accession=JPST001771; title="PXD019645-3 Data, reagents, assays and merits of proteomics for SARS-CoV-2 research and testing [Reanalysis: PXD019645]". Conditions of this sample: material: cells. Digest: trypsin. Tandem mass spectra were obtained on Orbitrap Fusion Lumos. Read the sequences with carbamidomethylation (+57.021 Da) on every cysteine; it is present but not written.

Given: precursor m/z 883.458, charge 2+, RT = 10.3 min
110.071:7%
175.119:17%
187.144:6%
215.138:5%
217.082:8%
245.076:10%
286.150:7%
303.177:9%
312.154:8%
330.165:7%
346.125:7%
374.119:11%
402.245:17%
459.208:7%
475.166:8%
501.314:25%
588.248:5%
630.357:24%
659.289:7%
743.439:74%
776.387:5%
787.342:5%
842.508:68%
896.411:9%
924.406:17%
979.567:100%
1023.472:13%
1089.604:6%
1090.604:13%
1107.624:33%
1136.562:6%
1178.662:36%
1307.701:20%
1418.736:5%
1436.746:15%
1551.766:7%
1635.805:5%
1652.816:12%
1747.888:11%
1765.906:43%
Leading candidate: LTDEEAQHVLEVVQR [secure, 99%]
Formula: C75H124N22O27 | Explained intensity: 98% | Measured neutral mass: 1764.901 Da | Order taken from the database: none
Peak annotations: y1 (175.119), y2 (303.177), y3 (402.245), y4 (501.314), y5 (630.357), y6 (743.439), y7 (842.508), y8 (979.567), y9 (1107.624), y10 (1178.662), y11 (1307.701), y12 (1436.746), y13 (1551.766), y13²⁺ (776.387), y14 (1652.816), b2 (215.138), b3 (330.165), b4 (459.208), b5 (588.248), b6 (659.289), b7 (787.342), b8 (924.406), b9 (1023.472), b10 (1136.562), y2-NH3 (286.150), y9-H2O (1089.604), y9-NH3 (1090.604), y12-H2O (1418.736), y14-NH3 (1635.805), b3-H2O (312.154), a2 (187.144), a8 (896.411), parent (1765.906), internal TD (217.082), internal DE (245.076), internal TDE (346.125), internal DEE (374.119), internal TDEE (475.166), immonium H (110.071)